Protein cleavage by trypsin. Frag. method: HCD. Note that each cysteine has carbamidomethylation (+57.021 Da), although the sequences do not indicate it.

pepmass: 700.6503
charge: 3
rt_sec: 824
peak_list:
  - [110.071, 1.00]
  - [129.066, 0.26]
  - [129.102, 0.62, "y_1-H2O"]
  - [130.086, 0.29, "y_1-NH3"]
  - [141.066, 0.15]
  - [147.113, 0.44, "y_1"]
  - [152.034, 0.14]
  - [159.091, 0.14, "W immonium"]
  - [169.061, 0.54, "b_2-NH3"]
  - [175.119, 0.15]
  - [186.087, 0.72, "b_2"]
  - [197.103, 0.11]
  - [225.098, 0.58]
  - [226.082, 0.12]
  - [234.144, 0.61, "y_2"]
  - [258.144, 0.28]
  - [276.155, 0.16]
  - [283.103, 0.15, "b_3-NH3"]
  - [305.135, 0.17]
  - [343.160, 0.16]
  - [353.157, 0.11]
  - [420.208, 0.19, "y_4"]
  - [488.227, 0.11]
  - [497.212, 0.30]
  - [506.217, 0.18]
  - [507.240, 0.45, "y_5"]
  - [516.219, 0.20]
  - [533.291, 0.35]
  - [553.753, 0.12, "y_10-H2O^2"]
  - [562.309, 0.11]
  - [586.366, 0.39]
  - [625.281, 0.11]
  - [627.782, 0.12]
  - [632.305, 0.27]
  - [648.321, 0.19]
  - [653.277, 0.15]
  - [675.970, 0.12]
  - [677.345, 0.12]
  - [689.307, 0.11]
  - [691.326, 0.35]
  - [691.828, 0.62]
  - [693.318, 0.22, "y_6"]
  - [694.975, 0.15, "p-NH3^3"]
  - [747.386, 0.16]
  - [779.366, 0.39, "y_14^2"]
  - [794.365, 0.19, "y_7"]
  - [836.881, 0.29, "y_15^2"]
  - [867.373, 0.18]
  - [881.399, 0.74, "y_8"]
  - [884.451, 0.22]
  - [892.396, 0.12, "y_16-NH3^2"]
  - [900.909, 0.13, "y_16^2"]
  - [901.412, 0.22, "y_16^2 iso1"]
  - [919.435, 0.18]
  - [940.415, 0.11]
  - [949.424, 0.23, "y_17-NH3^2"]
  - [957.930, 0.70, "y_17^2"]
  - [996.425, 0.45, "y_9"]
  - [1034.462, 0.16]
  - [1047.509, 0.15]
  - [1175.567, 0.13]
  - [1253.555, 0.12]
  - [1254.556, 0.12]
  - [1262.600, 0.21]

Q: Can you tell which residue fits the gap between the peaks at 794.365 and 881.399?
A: The difference is 87.034, which corresponds to serine (S), residue mass 87.032.

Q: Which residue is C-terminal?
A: Lysine, i.e. K.

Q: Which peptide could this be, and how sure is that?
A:
  GQNQDYRGGKN(deam)STWSGESK - 0.99
Apparently also in the isolation window: HSQYHVDGSLEK, charge 2, m/z 700.33; its peaks: 225.098 (b_2), 276.155 (y_2), 353.157 (b_3), 516.219 (b_4), 533.291 (y_5), 648.321 (y_6), 653.277 (b_5), 747.386 (y_7), 867.373 (b_7), 884.451 (y_8), 1047.509 (y_9), 1175.567 (y_10), 1253.555 (b_11), 1262.600 (y_11)